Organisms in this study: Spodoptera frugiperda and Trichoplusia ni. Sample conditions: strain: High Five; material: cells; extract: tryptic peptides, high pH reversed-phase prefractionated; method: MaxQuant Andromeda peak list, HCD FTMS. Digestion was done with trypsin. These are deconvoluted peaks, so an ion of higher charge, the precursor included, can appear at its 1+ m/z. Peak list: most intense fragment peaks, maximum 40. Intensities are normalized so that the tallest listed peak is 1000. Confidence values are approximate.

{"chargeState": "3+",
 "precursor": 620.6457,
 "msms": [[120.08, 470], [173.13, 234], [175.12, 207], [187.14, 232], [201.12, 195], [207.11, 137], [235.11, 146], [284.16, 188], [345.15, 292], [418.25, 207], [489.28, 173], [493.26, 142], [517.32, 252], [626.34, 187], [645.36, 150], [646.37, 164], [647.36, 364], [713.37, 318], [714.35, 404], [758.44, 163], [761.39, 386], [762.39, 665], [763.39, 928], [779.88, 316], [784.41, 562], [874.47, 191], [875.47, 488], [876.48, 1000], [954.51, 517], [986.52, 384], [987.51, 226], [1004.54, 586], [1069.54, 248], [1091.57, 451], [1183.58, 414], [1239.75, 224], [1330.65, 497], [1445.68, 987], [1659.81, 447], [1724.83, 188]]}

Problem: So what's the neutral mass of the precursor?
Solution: The m/z less the proton mass (1.00728), all multiplied by 3, is 1858.915 Da.

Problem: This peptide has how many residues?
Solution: It has 17 residues.

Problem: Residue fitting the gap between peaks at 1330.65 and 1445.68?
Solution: The interval measures 115.03 and matches aspartate (D), residue mass 115.03.

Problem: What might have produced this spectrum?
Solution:
1. VTTLDFNDGLASHSVQR (near certain, 99%)

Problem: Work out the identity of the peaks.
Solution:
120.08	imm. F
173.13	a2
175.12	y1
201.12	b2
284.16	b3-H2O
489.28	y4
626.34	y5
713.37	y6
779.88	y14 2+
784.41	y7
954.51	y9
1069.54	y10
1183.58	y11
1330.65	y12
1445.68	y13
1659.81	y15

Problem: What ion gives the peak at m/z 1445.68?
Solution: m/z: 1445.68 | Ion: y13 | Description: the last 13 residues (DFNDGLASHSVQR), charge 1+

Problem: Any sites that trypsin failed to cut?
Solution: Missed cleavages: none.